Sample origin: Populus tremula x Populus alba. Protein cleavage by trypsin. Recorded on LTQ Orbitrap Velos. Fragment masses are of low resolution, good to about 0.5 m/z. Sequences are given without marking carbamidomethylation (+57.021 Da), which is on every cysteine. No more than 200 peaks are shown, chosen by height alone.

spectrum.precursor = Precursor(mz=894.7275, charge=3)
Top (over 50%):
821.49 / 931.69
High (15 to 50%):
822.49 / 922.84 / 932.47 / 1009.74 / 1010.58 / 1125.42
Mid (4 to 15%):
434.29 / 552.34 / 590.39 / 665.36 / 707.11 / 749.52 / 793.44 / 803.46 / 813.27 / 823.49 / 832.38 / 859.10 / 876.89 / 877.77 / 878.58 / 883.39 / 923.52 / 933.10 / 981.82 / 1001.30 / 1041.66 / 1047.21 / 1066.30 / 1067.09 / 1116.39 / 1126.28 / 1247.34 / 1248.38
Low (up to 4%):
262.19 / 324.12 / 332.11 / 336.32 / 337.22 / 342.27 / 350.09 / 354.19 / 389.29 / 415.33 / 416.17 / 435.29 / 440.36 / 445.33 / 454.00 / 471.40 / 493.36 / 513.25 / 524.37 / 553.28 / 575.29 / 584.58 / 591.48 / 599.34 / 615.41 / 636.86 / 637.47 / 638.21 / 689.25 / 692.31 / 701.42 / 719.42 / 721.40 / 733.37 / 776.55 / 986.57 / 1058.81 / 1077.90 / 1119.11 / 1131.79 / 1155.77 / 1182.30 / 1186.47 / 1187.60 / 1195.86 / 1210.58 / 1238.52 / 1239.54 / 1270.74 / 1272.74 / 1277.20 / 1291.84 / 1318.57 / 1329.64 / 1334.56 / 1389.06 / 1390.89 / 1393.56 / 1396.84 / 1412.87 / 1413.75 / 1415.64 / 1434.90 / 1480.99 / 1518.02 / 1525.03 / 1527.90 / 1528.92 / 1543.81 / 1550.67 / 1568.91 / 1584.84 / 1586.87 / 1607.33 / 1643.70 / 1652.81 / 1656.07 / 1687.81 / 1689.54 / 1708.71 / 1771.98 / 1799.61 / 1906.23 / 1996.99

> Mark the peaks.
y4 at 434.29, y5 +R at 590.39, y7 +NQ at 832.38, y10 +DCY at 1270.74, y11^2 +L at 692.31, y12^2 +N at 749.52, y16^2 at 931.69, y18^2 +GV at 1009.74, y19^2 +L at 1066.30, b4 at 552.34, b5 +L at 665.36, b9 at 1041.66, b13^2 at 707.11, b15 +DC at 1687.81, b18^2 +YNQ at 1047.21, b19^2 +R at 1125.42, b21^2 +PF at 1247.34, y6-NH3 at 701.42, y18-NH3^2 at 1001.30, b7-H2O at 803.46, b7 or y14^2 at 821.49, y16-H2O^2 or y16-NH3^2 at 922.84, b19-H2O^2 or b19-NH3^2 at 1116.39, y4 isotope at 435.29, b4 isotope at 553.28, y5 isotope at 591.48

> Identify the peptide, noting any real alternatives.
{"YCDILGVGYGSNLDCYNQRPFGN": 0.99}

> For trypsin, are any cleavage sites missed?
Zero missed sites.